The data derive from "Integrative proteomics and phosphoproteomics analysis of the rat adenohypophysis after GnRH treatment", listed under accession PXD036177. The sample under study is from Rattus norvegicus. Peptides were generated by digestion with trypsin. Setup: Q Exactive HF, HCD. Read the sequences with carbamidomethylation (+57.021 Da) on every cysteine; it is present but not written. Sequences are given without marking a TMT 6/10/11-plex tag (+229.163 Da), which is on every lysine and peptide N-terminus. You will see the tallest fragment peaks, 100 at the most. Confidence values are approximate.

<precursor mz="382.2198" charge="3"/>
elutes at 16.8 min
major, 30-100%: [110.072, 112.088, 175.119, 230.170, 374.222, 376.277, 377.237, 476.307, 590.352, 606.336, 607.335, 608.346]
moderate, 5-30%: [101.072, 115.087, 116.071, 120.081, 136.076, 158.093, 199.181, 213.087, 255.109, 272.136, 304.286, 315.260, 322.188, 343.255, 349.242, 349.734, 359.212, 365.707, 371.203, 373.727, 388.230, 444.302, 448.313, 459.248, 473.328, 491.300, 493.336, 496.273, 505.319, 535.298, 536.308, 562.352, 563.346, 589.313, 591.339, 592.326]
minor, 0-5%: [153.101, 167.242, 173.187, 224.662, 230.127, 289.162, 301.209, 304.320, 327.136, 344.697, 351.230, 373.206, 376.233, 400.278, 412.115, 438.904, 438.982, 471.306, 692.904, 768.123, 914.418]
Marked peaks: 101.072 imm Q | 110.072 imm H | 112.088 imm R-NH3 | 120.081 imm F | 158.093 y1-NH3 | 175.119 y1 | 230.127 y3²⁺ | 230.170 whole tag | 315.260 a1 | 322.188 y2 | 343.255 b1 | 444.302 b2 | 459.248 y3
Rank 1: LTNQHFR
Conf.: probable, 85%
Alternative assignments: anything else [outside chance, 15%]
Chemical formula: C48[13C]4H82N15[15N]O13 | Precursor error: +2.1 ppm | Explained intensity: 30% | Backbone bonds with an ion: 5 of 6 | Protein match: FRAS1 related extracellular matrix 2 (Frem2, D3ZG74) | Residues: 1812-1818 | Observed mass: 1143.638 Da | Residues whose order the peaks leave open: N3-Q4